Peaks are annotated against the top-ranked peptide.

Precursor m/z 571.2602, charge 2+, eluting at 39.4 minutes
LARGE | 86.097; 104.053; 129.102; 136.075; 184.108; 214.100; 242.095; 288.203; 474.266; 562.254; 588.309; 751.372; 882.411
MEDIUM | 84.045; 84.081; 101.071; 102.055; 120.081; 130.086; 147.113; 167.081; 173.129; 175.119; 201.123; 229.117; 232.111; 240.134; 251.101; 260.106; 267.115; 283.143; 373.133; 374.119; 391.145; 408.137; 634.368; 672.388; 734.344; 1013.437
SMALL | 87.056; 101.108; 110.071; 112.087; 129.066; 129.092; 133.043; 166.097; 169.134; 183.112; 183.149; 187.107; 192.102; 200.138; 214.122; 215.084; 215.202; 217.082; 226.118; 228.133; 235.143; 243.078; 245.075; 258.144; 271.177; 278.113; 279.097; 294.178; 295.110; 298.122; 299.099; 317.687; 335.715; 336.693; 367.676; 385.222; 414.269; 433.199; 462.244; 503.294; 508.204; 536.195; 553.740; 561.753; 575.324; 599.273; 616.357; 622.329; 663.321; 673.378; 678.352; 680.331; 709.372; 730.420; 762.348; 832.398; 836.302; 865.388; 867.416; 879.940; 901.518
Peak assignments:
- 175.12: y1 +R
- 288.20: y2 +L
- 474.27: y4 +GE
- 588.31: y5 +N
- 751.37: y6 +Y
- 882.41: y7 +M
- 260.11: b2 +QM
- 391.15: b3 +M
- 271.18: y2-NH3
- 734.34: y6-NH3
- 367.68: y6-NH3++
- 865.39: y7-NH3
- 433.20: y7-NH3++
- 242.10: b2-H2O
- 243.08: b2-NH3
- 373.13: b3-H2O
- 374.12: b3-NH3
- 536.20: b4-H2O
- 836.30: b7-H2O
- 101.07: a1
- 232.11: a2
- 562.25: prec-H2O++
- 267.12: MY-CO internal
- 278.11: YN internal
- 295.11: MY internal
- 84.05: imm E-H2O
- 86.10: imm L/I
- 87.06: imm N
- 102.06: imm E
- 104.05: imm M
- 112.09: imm R-NH3
- 136.08: imm Y
Top candidate: QMMYNGELR - almost certain, 99%
Theoretical neutral mass: 1140.5056 Da | Error: +0.2 ppm | Bond coverage: 6 of 8 | From protein: Inosine-5'-monophosphate dehydrogenase (A0A7M7T9R4) | Position in protein: 491-499 | Precursor neutral mass: 1140.506 Da | Stretches of unproven order: Q1-M2, G6-E7

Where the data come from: In terms of species, the sample is from Nasonia vitripennis. The digestion used trypsin. Mass spectrometer: Q Exactive HF.